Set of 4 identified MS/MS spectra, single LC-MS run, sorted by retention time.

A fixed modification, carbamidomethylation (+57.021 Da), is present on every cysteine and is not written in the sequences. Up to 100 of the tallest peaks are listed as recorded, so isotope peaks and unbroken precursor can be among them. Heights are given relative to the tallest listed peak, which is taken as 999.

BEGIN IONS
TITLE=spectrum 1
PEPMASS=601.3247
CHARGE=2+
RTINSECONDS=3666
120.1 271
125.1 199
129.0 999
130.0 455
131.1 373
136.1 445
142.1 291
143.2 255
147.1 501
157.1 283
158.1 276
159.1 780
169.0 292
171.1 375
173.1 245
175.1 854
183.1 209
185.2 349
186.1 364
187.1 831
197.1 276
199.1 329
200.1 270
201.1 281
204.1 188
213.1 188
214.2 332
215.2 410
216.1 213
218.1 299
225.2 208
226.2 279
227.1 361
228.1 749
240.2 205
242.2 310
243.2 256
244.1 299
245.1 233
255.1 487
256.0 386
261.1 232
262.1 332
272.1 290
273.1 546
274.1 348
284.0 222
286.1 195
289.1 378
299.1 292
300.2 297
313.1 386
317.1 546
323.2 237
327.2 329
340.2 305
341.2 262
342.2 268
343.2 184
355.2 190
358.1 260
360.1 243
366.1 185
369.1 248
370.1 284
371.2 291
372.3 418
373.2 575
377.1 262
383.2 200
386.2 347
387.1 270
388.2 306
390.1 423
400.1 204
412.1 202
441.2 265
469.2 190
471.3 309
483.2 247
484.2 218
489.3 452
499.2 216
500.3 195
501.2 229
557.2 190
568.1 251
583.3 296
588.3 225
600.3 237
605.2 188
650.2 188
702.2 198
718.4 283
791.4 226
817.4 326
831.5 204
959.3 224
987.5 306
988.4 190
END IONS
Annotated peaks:
147.1	y1
262.1	y2
390.1	y3
489.3	y4
588.3	y5
702.2	y6
987.5	y9
215.2	b2
272.1	b3
129.0	y1-H2O
197.1	b2-H2O
369.1	b4-H2O
187.1	a2
244.1	a3 or y2-H2O
988.4	y9 isotope
ID: LTGDLNVVQDK - secure, 99%
Mass error: -0.1 ppm; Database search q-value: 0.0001; Taxon: Escherichia coli

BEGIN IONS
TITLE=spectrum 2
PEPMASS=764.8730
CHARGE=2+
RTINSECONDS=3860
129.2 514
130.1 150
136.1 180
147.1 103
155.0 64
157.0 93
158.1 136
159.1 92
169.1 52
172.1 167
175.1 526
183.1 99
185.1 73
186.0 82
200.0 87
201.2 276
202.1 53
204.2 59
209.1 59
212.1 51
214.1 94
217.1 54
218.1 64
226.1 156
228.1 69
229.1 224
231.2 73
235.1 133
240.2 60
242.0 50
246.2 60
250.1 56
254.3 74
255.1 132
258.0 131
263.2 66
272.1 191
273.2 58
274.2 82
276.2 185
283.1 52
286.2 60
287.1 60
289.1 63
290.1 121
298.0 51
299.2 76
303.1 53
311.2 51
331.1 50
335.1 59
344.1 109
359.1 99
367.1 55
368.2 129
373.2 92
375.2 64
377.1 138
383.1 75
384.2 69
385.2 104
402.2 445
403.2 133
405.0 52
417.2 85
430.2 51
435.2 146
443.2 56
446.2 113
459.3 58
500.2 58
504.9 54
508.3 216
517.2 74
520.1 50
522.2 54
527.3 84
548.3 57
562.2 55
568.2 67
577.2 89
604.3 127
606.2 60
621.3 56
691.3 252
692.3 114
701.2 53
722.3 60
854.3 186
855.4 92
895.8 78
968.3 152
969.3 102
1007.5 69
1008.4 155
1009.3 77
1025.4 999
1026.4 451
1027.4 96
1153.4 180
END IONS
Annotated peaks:
175.1	y1
289.1	y2
402.2	y3
517.2	y4
604.3	y5
691.3	y6
854.3	y7
968.3	y8
1025.4	y9
1153.4	y10
577.2	y10++
229.1	b2
157.0	y1-H2O
158.1	y1-NH3
272.1	y2-NH3
385.2	y3-NH3
500.2	y4-NH3
1007.5	y9-H2O
1008.4	y9-NH3
201.2	a2
136.1	imm(Y)
403.2	y3 isotope
692.3	y6 isotope
855.4	y7 isotope
969.3	y8 isotope
1009.3	y9-NH3 isotope
1026.4	y9 isotope
ID: IDFKGNYSSDLNR - secure, 99%
Mass error: -0.2 ppm; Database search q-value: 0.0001; Taxon: Escherichia coli

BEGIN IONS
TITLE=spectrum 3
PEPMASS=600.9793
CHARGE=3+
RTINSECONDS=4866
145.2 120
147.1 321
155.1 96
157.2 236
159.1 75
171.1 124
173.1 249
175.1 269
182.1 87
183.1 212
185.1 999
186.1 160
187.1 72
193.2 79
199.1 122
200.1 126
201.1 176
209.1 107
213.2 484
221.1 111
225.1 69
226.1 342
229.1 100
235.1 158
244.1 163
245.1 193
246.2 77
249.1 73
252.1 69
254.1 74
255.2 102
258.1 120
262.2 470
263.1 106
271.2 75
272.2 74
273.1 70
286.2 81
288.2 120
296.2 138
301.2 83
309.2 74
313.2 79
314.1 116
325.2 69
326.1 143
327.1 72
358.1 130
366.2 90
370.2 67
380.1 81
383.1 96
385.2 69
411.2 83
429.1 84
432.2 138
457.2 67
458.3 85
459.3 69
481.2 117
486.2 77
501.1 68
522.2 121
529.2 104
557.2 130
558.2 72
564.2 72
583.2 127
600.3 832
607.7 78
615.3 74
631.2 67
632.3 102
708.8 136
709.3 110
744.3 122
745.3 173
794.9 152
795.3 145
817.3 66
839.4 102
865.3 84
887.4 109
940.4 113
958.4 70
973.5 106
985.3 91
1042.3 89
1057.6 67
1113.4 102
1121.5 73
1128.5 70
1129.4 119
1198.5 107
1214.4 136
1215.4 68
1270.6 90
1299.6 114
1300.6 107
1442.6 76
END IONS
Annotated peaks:
147.1	y1
244.1	y2
1299.6	y12
865.3	y16++
185.1	b2
314.1	b3
631.2	b6
226.1	y2-H2O
296.2	b3-H2O
383.1	b4-H2O
157.2	a2
286.2	a3
529.2	y10++ or b10++
744.3	y7 or b7
1300.6	y12 isotope
ID: ALESTELLAENSADLPK - secure, 99%
Mass error: +0.4 ppm; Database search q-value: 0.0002; Taxon: Escherichia coli

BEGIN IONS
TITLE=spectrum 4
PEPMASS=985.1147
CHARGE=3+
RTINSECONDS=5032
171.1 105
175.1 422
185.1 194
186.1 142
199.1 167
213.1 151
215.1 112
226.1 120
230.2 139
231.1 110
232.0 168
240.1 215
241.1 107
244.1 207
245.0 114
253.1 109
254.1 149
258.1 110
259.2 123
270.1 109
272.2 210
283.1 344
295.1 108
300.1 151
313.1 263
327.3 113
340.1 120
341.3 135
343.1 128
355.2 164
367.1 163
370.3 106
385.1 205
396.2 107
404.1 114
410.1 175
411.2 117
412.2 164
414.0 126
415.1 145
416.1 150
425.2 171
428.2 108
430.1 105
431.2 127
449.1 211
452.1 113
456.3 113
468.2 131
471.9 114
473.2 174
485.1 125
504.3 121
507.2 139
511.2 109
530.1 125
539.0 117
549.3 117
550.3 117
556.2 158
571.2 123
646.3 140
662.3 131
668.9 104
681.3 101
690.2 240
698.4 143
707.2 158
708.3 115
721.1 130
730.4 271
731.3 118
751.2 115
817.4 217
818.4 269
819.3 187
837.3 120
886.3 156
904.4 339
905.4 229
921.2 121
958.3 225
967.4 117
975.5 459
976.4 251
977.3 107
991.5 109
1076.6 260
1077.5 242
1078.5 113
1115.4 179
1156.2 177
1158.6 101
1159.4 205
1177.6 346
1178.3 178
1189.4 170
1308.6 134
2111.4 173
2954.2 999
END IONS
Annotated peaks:
175.1	y1
473.2	y4
730.4	y7
817.4	y8
904.4	y9
975.5	y10
1076.6	y11
539.0	y11++
1177.6	y12
1308.6	y13
244.1	b2
690.2	b6
818.4	b7
410.1	b7++
549.3	b14+++
270.1	y2-H2O
385.1	y3-NH3
456.3	y4-NH3
681.3	y14-H2O++
226.1	b2-H2O
662.3	a6
731.3	y7 isotope
905.4	y9 isotope
976.4	y10 isotope
ID: KDESTEKFYNGDCAMTTASSGSLANIR - secure, 99%
Mass error: -0.2 ppm; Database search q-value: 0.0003; Taxon: Escherichia coli

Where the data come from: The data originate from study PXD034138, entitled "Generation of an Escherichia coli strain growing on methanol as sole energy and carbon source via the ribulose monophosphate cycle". The sample analysed here came from Escherichia coli. The study compares the proteome of an ancestral methanol-dependent Escherichia coli strain (BW25113 ΔfrmA ΔtpiA expressing mdh, hps and phi) grown on methanol plus pyruvate with that of an evolved synthetic methylotroph grown on methanol alone. Five biological replicate cultures per strain were harvested at mid-exponential phase and analysed by label-free proteomics. Conditions of this sample: material: cells. Proteins were proteolysed with trypsin. The mass spectrometer was Orbitrap Fusion Lumos. MS2 resolution: low (0.5 m/z tolerance).